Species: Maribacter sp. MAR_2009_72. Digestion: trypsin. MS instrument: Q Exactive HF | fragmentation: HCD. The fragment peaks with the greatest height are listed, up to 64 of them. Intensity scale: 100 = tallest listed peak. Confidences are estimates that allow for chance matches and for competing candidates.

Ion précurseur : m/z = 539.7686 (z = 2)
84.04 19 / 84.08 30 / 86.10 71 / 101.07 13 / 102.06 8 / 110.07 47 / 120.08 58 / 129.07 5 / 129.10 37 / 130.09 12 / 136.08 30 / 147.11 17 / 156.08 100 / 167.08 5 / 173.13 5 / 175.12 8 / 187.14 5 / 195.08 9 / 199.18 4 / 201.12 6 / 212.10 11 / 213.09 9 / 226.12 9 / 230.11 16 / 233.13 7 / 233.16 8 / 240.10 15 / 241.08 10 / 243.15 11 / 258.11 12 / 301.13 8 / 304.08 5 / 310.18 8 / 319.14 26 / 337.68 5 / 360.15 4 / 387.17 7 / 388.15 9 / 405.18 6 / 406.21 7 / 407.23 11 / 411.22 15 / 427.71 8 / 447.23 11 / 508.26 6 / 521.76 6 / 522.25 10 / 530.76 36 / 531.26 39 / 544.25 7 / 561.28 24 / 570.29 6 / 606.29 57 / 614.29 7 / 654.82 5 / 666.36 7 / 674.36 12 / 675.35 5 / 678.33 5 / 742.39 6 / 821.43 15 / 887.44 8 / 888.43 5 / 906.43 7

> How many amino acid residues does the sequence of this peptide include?
Length: 8 residues.

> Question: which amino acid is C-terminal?
Histidine (H).

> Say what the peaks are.
E-H2O immonium (84.04); K-NH3 immonium (84.08); L/I immonium (86.10); a1 (101.07); E immonium (102.06); H immonium (110.07); F immonium (120.08); Y immonium (136.08); y1 (156.08); a2 (230.11); b2-H2O (240.10); b2-NH3 (241.08); int. NK (243.15); b2 (258.11); y2-H2O (301.13); y2 (319.14); y5^2 (337.68); b3-H2O (387.17); b3-NH3 (388.15); b3 (405.18); int. NKY (406.21); y6^2 (411.22); y3 (447.23); precursor-H2O^2 (530.76); precursor-NH3^2 (531.26); y4-NH3 (544.25); y4 (561.28); b5-H2O (614.29); y5 (674.36); b6-H2O (742.39); y6 (821.43); b7-NH3 (906.43)

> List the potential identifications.
1. QEFLNKYH [almost certain]

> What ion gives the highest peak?
m/z 156.08 is y1: the last residue (H), charge 1+.